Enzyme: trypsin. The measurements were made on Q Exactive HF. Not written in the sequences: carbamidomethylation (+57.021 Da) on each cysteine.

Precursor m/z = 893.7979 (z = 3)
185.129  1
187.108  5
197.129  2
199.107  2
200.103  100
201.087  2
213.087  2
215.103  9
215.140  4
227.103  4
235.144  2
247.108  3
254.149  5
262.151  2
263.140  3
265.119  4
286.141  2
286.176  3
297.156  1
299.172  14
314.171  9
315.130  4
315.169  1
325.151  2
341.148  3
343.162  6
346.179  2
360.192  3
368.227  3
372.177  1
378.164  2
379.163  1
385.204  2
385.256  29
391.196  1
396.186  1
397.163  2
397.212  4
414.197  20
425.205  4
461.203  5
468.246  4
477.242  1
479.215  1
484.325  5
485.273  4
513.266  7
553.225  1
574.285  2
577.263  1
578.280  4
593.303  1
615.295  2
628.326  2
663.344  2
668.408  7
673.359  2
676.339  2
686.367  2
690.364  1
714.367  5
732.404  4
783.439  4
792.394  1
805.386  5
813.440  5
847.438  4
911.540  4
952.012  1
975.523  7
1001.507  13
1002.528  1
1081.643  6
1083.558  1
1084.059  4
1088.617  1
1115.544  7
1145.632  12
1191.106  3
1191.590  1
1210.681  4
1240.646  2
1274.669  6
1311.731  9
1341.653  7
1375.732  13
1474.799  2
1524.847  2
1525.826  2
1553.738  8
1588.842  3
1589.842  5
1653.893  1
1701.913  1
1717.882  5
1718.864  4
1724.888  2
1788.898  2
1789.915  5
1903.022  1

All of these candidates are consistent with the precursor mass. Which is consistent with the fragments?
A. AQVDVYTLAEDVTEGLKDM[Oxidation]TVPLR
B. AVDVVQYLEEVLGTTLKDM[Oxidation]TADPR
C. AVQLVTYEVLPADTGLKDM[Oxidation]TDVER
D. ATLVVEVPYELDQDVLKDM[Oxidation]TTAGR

Choice A (AQVDVYTLAEDVTEGLKDM[Oxidation]TVPLR). Count of matched b and y ions: 24 for A, 2 for B, 2 for C and 1 for D.

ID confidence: very likely, 90%
Peaks accounted for: 200.103 b2; 385.256 y3; 414.197 b4; 299.172 b3; 1375.732 y12; 1145.632 y10; 1311.731 y12-CH4SO; 314.171 int VDV; 215.103 int VD; 975.523 y8; 513.266 b5; 668.408 y6-CH4SO; 1274.669 y11; 1081.643 y10-CH4SO; 343.162 int QVD; 1589.842 y14; 484.325 y4; 1789.915 y16; 187.108 int VD-CO; 1084.059 y19^2; 732.404 y6; 1718.864 y15; 847.438 y7; 1210.681 y11-CH4SO; 215.140 int TL; 911.540 y8-CH4SO; 485.273 a5; 265.119 int YT; 783.439 y7-CH4SO; 247.108 int YT-H2O; 368.227 y3-NH3; 286.176 int TLA; 263.140 int VY; 1191.106 y21^2; 235.144 int VY-CO; 1525.826 y14-CH4SO; 378.164 int DVY; 1240.646 y22^2; 1474.799 y13; 197.129 int VP; 201.087 int AE; 676.339 b6; 479.215 int DVYT; 1903.022 y17; 396.186 b4-H2O; 952.012 y17^2; 1088.617 y9; 185.129 int LA; 1002.528 y18^2